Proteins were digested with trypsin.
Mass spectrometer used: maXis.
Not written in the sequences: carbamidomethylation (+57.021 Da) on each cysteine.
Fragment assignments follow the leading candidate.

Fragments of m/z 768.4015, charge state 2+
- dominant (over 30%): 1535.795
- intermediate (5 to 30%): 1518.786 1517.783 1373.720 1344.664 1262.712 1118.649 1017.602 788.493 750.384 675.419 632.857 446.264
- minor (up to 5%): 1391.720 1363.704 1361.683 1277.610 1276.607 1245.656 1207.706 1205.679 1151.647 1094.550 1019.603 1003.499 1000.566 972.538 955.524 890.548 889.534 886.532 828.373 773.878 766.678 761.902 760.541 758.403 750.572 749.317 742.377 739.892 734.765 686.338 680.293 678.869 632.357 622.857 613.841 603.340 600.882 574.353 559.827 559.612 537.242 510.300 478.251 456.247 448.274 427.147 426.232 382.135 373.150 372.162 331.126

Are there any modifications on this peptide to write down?
Modifications to report: none.

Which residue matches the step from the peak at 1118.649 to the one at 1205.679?
The separation is 87.030, consistent with serine (S) at residue mass 87.032.

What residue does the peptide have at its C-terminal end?
Lysine (K).

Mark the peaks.
  446.26 y4+
  574.35 y5+ +K
  788.49 y7+ +LT
  889.53 y8+ +T
  1017.60 y9+ +Q
  1118.65 y10+ +T
  559.83 y10++
  1205.68 y11+ +S
  603.34 y11++
  1262.71 y12+ +G
  739.89 y14++ +SE
  331.13 b4+
  1276.61 b13+
  1000.57 y9-NH3+
  1245.66 y12-NH3+
  622.86 y12-H2O++
  1373.72 y13-H2O+
  686.34 b14-H2O++
  1535.80 prec+
  1277.61 b13+ isotope

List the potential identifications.
  GSEGSTQTLTKGELK [secure]

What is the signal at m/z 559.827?
m/z 559.827 is labelled y10++, which refers to the last 10 residues (TQTLTKGELK), charge 2+.

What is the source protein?
Protein S100-P (S100P, P25815), residues 20 to 34.

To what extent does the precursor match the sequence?
Calculated m/z 768.3992 implies an error of +3.0 ppm.